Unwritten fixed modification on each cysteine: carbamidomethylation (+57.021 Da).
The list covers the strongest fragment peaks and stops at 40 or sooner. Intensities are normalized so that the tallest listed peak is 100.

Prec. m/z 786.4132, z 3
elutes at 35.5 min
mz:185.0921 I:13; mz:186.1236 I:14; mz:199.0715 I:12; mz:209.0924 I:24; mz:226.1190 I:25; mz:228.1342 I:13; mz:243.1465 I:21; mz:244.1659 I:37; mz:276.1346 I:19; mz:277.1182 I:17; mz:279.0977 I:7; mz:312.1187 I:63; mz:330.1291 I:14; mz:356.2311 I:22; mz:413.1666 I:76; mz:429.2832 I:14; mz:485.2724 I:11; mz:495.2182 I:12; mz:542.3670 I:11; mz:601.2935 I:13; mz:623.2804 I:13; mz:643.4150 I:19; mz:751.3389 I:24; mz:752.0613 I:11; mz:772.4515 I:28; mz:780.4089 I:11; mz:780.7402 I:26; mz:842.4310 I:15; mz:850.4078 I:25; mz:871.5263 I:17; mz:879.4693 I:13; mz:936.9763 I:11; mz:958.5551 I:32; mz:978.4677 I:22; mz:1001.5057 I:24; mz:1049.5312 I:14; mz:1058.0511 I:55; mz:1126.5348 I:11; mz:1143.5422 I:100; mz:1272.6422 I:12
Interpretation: NKLEDELKDDAQSVETLGKPK
Conf.: very high
Alternative assignments: none in contention
PTMs: none | Monoisotopic mass: 2356.2122 Da | Precursor mass error: +2.4 ppm | Bond coverage: 12 of 20 | From protein: Protein ELYS (AHCTF1, Q8WYP5) | Location: 2169-2189 | Species: Homo sapiens
Peaks accounted for:
  1058.0511 y19++
  244.1659 y2
  958.5551 y9
  772.4515 y7
  780.7402 parent-NH3+++
  226.1190 b2-NH3
  1001.5057 y18++
  356.2311 b3
  243.1465 b2
  643.4150 y6
  871.5263 y8
  842.4310 b7
  1049.5312 y19-NH3++
  186.1236 internal GK
  429.2832 y4
  879.4693 y16++
  936.9763 y17++
  780.4089 parent-H2O+++
  542.3670 y5
  485.2724 b4

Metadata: The sample was prepared from Homo sapiens. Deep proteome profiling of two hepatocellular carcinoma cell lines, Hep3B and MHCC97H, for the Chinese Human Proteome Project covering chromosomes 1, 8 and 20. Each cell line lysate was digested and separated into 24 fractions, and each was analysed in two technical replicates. Sample conditions: run type: fraction series; strain: Hep3B; material: cells; health: hepatocellular carcinoma; method: Q Exactive, data-dependent LC-MS/MS; fraction: fraction 20. Fragmentation technique: HCD.